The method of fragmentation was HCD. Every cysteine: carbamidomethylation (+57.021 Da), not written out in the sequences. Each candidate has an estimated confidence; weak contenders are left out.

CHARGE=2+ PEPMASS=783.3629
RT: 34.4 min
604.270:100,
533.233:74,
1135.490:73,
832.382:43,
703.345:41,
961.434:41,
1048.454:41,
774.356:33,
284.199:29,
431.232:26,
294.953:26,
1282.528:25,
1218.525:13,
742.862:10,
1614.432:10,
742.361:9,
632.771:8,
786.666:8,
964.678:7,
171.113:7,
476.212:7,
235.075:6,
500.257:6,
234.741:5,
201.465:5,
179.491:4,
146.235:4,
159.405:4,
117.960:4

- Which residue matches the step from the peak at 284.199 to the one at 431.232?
  Subtraction gives 147.033, which matches the residue mass of methionine (M) with oxidation (147.035).

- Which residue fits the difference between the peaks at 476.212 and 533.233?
  Between the peaks lies a gap of 57.021, matching glycine (G), for which the residue mass is 57.021.

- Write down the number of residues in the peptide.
  15 residues long.

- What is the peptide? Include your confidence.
  LGIM[+15.9949]SSEEVAGGRED
Assignment confidence: 99%

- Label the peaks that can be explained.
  [(476.212, "y4"), (533.233, "y5"), (604.270, "y6"), (703.345, "y7"), (832.382, "y8"), (961.434, "y9"), (1048.454, "y10"), (1135.490, "y11"), (1282.528, "y12"), (171.113, "b2"), (284.199, "b3"), (431.232, "b4"), (1218.525, "y12-CH4SO"), (500.257, "b5-H2O"), (774.356, "p-H2O(2+)"), (235.075, "int. M[+15.9949]S")]